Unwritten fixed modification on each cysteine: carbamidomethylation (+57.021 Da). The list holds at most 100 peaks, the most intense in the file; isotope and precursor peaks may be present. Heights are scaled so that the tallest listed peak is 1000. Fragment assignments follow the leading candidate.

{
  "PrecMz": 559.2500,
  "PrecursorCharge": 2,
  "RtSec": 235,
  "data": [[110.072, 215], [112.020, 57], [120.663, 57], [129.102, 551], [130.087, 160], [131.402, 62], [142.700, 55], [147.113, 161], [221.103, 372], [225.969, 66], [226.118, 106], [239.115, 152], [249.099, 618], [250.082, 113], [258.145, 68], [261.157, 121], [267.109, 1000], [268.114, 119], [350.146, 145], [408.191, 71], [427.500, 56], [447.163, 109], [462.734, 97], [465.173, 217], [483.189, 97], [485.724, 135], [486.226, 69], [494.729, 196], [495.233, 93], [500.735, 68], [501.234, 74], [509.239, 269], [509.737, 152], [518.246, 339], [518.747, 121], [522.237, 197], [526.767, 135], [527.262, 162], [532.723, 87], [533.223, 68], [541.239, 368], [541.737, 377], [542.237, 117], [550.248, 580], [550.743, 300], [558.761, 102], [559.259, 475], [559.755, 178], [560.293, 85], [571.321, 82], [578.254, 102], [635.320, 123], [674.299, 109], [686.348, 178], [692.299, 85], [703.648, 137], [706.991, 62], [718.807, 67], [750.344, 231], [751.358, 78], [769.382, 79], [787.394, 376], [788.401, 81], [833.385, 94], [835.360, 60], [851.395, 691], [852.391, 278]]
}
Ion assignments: 267.109 [b2], 851.395 [y7], 249.099 [b2-H2O], 550.248 [parent-H2O 2+], 129.102 [y1-H2O], 787.394 [y7-CH4SO], 852.391 [y7 13C], 750.344 [y6], 465.173 [b4-H2O], 110.072 [H immonium], 522.237 [y4], 494.729 [y8 2+], 686.348 [y6-CH4SO], 147.113 [y1], 130.087 [y1-NH3], 239.115 [a2], 350.146 [b3-H2O], 485.724 [y8-H2O 2+], 635.320 [y5], 261.157 [y2], 268.114 [b2 13C], 578.254 [b5-H2O], 462.734 [y8-CH4SO 2+], 483.189 [b4], 833.385 [y7-H2O], 495.233 [y8 2+ 13C], 692.299 [b6-H2O], 571.321 [y5-CH4SO], 788.401 [y7-CH4SO 13C], 408.191 [y3], 486.226 [y8-H2O 2+ 13C]
Putative peptide: EHTDINM(ox)NK
Certainty: high
PTMs: oxidation on M7; Chemical formula: C44H72N14O18S; Calculated mass: 1116.4870 Da

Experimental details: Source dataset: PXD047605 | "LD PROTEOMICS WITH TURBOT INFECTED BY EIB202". The sample was taken from Scophthalmus maximus. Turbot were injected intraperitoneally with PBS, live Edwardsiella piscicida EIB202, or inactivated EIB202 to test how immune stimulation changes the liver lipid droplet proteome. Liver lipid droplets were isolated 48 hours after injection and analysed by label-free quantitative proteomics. Recorded for this sample: material: liver lipid droplets; time: 48 hours post-injection; treatment: PBS injection (control). The proteins underwent trypsin digestion. Spectra were recorded on Q Exactive HF using HCD fragmentation.